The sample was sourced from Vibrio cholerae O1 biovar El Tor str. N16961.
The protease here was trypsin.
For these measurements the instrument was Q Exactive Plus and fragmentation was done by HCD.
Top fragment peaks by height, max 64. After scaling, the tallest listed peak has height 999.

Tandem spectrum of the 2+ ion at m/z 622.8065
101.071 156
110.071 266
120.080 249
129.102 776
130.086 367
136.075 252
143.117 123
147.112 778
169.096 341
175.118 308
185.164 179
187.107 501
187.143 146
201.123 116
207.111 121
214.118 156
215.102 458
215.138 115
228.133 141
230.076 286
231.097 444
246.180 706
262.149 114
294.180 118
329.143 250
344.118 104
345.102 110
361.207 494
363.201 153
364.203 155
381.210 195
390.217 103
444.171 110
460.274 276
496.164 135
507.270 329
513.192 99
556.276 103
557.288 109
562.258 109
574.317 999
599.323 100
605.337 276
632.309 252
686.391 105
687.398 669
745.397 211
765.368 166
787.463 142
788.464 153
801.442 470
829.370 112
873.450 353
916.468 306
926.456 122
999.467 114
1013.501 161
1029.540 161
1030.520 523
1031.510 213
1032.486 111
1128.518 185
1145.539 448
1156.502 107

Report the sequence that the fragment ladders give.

Taking the precursor at m/z 622.8065 with its charge of 2+, we get a neutral mass of 1243.598 Da.

Here is the y series, read from the C-terminus and starting from water plus a proton (19.018):
y1 147.112: +128.094 = K
y2 246.180: +99.068 = V
y3 361.207: +115.027 = D
y4 460.274: +99.067 = V
y5 574.317: +114.043 = N
y6 687.398: +113.081 = L/I
y7 801.442: +114.044 = N
y8 916.468: +115.026 = tentatively D
y9 1030.520: +114.052 = N
y10 1145.539: +115.019 = D
From: last y ion; to: whole peptide (MH+); difference: 99.07 = V

Reading from the N-terminal end, the b series starts at a proton (1.007):
b2 215.102: +214.095 = a gap that fits D + V (order open)
b3 329.143: +114.041 = N
b4 444.171: +115.028 = tentatively D

So far the sequence reads VDN(115.028 Da)NLNVDVK, with masses in place of the unread parts. Leu and Ile weigh the same, so both are written L.

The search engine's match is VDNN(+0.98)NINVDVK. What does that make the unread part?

- N(+0.98): calculated 115.027, observed 115.028
Total: 1243.604 Da calculated, 1243.598 Da from the precursor.

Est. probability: 99%
Assignments: y5 (574.317), y1 (147.112), y1-H2O (129.102), y2 (246.180), y6 (687.398), y9 (1030.520), a2 (187.107), y3 (361.207), y7 (801.442), b2 (215.102), y10 (1145.539), y1-NH3 (130.086), y8 (916.468), int. DN (230.076), y4 (460.274), b3 (329.143), y10-NH3 (1128.518), int. NV (214.118), int. NI (228.133), b4 (444.171), int. DNN(+0.98) (345.102), y5-NH3 (557.288), int. NN(+0.98)N (344.118)